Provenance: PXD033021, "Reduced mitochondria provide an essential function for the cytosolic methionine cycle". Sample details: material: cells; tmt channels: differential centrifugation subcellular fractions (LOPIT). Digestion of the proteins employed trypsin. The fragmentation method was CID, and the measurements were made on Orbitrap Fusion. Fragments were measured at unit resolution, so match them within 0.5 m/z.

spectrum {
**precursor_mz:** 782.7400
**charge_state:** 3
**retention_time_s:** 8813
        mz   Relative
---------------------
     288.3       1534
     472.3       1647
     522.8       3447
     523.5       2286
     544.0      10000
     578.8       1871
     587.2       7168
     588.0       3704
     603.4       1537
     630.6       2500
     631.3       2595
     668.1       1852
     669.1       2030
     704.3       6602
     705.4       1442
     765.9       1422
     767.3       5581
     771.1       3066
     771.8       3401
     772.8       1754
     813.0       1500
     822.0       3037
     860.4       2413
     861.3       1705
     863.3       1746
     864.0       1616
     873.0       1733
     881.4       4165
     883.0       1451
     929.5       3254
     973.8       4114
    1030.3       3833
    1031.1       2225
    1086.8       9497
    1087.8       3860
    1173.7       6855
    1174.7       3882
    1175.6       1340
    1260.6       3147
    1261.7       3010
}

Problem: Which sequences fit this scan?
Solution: (tmt)-GYAFVNYESPEGVTMALLR, probability 99%

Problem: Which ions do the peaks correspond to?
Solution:
- y2, 288.3
- y4, 472.3
- y10^2+, 544.0
- y11^2+, 587.2
- y5, 603.4
- b9^2+, 631.3
- b4, 668.1
- y6, 704.3
- y6 isotope, 705.4
- b5, 767.3
- b13-18^2+, 813.0
- b13^2+, 822.0
- y8, 860.4
- y8 isotope, 861.3
- b14-18^2+ or b6-18, 863.3
- b6, 881.4
- b16^2+, 973.8
- b17^2+ or y18^2+, 1030.3
- b18^2+, 1086.8
- y11 or b8, 1173.7
- b9, 1260.6
- b9 isotope, 1261.7

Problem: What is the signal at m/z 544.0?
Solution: Peak at m/z 544.0, assigned y10^2+: the last 10 residues (PEGVTMALLR), charge 2+.

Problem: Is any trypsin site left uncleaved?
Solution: No missed cleavages.